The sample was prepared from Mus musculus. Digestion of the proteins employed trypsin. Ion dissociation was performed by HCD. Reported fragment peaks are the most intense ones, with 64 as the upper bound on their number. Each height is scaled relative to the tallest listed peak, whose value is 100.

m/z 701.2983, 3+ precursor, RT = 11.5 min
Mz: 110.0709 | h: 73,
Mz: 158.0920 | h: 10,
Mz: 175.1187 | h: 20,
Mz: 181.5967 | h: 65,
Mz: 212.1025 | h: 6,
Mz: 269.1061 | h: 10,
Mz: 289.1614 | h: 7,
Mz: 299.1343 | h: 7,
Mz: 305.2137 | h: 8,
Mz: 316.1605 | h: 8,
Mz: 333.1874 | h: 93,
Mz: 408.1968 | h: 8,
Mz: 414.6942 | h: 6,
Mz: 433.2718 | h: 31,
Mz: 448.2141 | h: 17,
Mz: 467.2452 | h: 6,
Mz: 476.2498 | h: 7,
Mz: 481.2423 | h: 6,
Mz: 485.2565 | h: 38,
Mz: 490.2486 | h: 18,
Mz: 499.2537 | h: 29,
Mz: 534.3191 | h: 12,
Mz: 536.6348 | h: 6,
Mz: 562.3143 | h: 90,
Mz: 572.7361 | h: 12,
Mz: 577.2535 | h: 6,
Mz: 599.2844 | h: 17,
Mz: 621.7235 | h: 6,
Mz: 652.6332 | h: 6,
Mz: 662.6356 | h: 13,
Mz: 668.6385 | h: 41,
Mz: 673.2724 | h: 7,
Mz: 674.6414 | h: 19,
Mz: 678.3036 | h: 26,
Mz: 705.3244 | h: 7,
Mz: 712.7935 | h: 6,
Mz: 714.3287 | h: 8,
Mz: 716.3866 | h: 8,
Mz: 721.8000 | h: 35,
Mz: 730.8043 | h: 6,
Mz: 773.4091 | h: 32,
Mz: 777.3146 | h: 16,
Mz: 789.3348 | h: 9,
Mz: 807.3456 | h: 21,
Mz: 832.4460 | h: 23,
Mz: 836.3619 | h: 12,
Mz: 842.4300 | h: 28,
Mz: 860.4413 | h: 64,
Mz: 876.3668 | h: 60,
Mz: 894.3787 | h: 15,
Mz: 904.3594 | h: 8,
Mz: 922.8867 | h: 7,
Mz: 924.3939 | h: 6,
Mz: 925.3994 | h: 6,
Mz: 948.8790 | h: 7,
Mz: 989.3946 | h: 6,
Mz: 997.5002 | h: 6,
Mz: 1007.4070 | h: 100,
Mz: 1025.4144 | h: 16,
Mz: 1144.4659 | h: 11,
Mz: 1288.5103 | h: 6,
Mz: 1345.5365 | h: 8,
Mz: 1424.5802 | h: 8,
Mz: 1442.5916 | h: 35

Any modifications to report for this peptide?
Yes. The peptide carries the following: a TMTpro tag on the N-terminus and phosphorylation on S9.

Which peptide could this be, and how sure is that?
[TMTpro]-QEPGGSHMS[Phospho]ETEDTGR 99%

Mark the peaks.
{"110.0709": "immonium H", "158.0920": "y1-NH3", "175.1187": "y1", "212.1025": "internal PGG", "269.1061": "internal HM", "299.1343": "internal PGGS", "305.2137": "whole tag", "316.1605": "y3-NH3", "333.1874": "y3", "433.2718": "b1", "448.2141": "y4", "490.2486": "b7-H2O^2+", "499.2537": "b7^2+", "534.3191": "a2", "562.3143": "b2", "572.7361": "y10-H3PO4^2+", "577.2535": "y5", "599.2844": "b9-H3PO4^2+", "621.7235": "y10^2+", "668.6385": "precursor-H3PO4^3+", "673.2724": "y13-H3PO4^2+", "678.3036": "y6", "712.7935": "b10^2+", "714.3287": "b11-H3PO4^2+", "716.3866": "b4", "721.8000": "y14-H3PO4^2+", "773.4091": "b5", "789.3348": "y7-H2O", "807.3456": "y7", "832.4460": "a6", "836.3619": "b13-H3PO4^2+", "842.4300": "b6-H2O", "860.4413": "b6", "876.3668": "y8-H3PO4", "997.5002": "b7", "1007.4070": "y9-H3PO4", "1144.4659": "y10-H3PO4", "1288.5103": "y12-H3PO4", "1345.5365": "y13-H3PO4", "1424.5802": "b10", "1442.5916": "y14-H3PO4"}

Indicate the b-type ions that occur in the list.
b1, b2, b4, b5, b6, b7 and b10.